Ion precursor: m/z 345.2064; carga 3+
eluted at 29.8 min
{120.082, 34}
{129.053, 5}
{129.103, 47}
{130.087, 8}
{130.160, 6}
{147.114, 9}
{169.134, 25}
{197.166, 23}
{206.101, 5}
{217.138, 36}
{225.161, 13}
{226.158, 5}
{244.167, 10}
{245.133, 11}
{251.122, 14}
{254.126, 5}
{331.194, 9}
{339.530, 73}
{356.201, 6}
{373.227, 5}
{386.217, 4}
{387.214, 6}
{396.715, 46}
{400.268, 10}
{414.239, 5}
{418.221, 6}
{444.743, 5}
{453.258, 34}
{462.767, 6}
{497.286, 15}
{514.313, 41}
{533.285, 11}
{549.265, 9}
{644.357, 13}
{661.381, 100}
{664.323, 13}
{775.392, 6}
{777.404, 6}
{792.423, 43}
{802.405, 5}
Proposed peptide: KIMFNRPK
ID confidence: almost certain
Modifications: none
Elemental formula: C47H80N14O10S
Precursor mass error: +6.9 ppm
Explained intensity: 82%
Bond coverage: 7 of 7
Source protein: Enoyl-CoA delta isomerase 2 (ECI2, O75521)
Residues: 152-159
Protein's organism: Homo sapiens
Measured neutral mass: 1032.597 Da
Order not fixed by the main ion series: none
Annotation: 147.114 = y1, 244.167 = y2, 400.268 = y3, 514.313 = y4, 661.381 = y5, 331.194 = y5^2+, 792.423 = y6, 396.715 = y6^2+, 453.258 = y7^2+, 373.227 = b3, 129.103 = y1-H2O, 130.087 = y1-NH3, 226.158 = y2-H2O, 497.286 = y4-NH3, 644.357 = y5-NH3, 775.392 = y6-NH3, 444.743 = y7-NH3^2+, 225.161 = b2-NH3, 356.201 = b3-NH3, 387.214 = b6-NH3^2+, 339.530 = parent-NH3^3+, 217.138 = internal IM-CO, 245.133 = internal IM, 418.221 = internal FNR, 549.265 = internal MFNR, 120.082 = Imm-F

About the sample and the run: Sampled organism(s): Homo sapiens. The experiment used HCD for fragmentation.